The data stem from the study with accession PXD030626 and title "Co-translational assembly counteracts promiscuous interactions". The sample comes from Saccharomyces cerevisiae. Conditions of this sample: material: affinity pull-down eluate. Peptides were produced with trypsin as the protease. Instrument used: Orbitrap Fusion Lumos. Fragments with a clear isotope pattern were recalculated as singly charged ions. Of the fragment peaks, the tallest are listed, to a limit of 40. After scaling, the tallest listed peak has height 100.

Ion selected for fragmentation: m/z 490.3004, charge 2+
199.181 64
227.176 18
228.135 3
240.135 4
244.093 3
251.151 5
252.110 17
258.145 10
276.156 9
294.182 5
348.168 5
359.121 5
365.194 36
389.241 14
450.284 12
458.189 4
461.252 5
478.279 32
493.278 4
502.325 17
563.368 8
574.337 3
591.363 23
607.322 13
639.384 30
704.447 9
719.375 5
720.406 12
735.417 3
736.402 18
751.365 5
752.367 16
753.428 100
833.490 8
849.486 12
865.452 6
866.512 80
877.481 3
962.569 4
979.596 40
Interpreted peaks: y2 = 276.156, y3 = 389.241, y4 = 502.325, y5 = 639.384, y6 = 753.428, y7 = 866.512, b2 = 227.176, b4 = 478.279, b5 = 591.363, b6 = 704.447, b7 = 833.490, y2-H2O = 258.145, y6-H2O = 735.417, y6-NH3 = 736.402, y7-NH3 = 849.486, b4-NH3 = 461.252, b5-NH3 = 574.337, a2 = 199.181, a4 = 450.284, a5 = 563.368, prec = 979.596, int(LN) = 228.135, int(HI) = 251.151, int(NH) = 252.110, int(LNH) = 365.194, int(HILE) = 493.278
Ranked matches: {"ILNHILEK": 0.99}
Molecular formula: C45H78N12O12; Mass error: +0.0 ppm; Intensity explained: 86%; Backbone bonds with an ion: 7 of 7; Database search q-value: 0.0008; Source protein: Nucleoporin NUP57 (NUP57, P48837); Species: Saccharomyces cerevisiae; Peptide ends: one end was not made by the enzyme